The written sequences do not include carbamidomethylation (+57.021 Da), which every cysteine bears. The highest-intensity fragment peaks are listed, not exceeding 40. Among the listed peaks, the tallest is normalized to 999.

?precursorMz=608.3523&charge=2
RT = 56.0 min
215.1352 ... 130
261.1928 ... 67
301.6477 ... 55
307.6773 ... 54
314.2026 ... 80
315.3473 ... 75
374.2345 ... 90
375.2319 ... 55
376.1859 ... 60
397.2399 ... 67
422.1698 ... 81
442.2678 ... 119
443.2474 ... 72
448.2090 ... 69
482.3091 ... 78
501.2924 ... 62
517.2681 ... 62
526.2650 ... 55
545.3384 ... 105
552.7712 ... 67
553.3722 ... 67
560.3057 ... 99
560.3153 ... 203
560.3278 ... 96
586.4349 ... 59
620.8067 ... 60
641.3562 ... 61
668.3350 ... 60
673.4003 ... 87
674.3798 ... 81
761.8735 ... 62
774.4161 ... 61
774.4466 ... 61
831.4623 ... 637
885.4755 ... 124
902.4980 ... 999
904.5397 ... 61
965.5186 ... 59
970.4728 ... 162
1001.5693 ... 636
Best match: TLVAGTIWNLK
Assignment confidence: near certain, 99%
Chemical formula: C57H94N14O15; Calculated monoisotopic mass: 1214.7023 Da; Intensity explained: 63%; Organism: Homo sapiens
Annotation:
mz,ion
902.4980,y8
831.4623,y7
1001.5693,y9
560.3153,y4
215.1352,b2
885.4755,y8-NH3
442.2678,b5
374.2345,y3
673.4003,y5
314.2026,b3
443.2474,y8-NH3^2+
501.2924,y9^2+
774.4466,y6

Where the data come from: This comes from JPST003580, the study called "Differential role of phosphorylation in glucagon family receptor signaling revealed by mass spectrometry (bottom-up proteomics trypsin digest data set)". The sample under study is from Homo sapiens. The study asks which C-terminal tail residues of glucagon-family class B1 GPCRs (GCGR, GIPR, GLP-1R) become phosphorylated after agonist stimulation. In this bottom-up dataset, HEK293-derived cells transiently expressing FLAG-tagged GCGR or GIPR were stimulated for 10 min with 1 µM native peptide agonist or DMSO vehicle. In a further GCGR experiment, cells were treated with a biotinylated agonist or antagonist and the receptor was enriched on streptavidin. Receptors were immunoprecipitated or enriched and digested with trypsin for phosphopeptide quantification. Sample details: strain: FreeStyle 293-F; material: cells; treatment: vehicle (DMSO); time: 10 min. The proteins underwent trypsin digestion.